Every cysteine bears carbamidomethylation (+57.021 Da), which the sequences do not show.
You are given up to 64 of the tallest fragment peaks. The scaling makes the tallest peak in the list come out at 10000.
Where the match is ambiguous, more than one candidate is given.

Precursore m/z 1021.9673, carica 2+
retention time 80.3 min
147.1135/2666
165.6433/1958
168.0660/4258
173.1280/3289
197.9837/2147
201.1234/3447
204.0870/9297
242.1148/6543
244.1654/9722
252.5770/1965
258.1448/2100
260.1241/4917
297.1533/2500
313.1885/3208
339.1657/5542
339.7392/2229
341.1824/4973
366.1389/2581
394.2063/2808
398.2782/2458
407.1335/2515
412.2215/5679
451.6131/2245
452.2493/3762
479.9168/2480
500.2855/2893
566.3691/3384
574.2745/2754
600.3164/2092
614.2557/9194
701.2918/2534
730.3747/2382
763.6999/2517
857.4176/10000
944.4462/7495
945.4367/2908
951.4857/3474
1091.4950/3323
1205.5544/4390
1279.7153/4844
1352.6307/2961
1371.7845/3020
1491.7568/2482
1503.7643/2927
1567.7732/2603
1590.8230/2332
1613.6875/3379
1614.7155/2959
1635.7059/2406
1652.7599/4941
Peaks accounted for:
- y1 +K, 147.1135
- y2 +P, 244.1654
- y5 +TND, 574.2745
- y7 +PW, 857.4176
- y8 +S, 944.4462
- y9 +F, 1091.4950
- y10 +N, 1205.5544
- y11 +F, 1352.6307
- y13 +CT, 1613.6875
- b3 +TGT, 260.1241
- b3-H2O, 242.1148
- b4-H2O, 341.1824
- b5-H2O, 412.2215
- internal GTV, 258.1448
- internal PWTND, 614.2557
First choice: TGTVACTFNFSPWTNDPK
Match probability: 99%
Could also be: none in contention
Modifications: only the fixed ones | Explained intensity: 42% | Backbone bonds with an ion: 10 of 17 | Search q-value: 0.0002 | Taxon: Homo sapiens | Precursor neutral mass: 2041.920 Da

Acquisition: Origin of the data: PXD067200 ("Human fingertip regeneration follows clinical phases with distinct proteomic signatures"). Source organism: Homo sapiens. Wound fluid proteins separated by gel; gel regions excised, reduced, alkylated, in-gel trypsin digested; retention time peptide standards spiked; nano-LC with trap column, 90 min gradient; Q Exactive HF data-dependent acquisition, label-free. Experimental condition: material: wound fluid; clinical group: fingertip amputation wound; treatment: silicone finger cap. The peptides result from digestion with trypsin. Recorded on Q Exactive HF.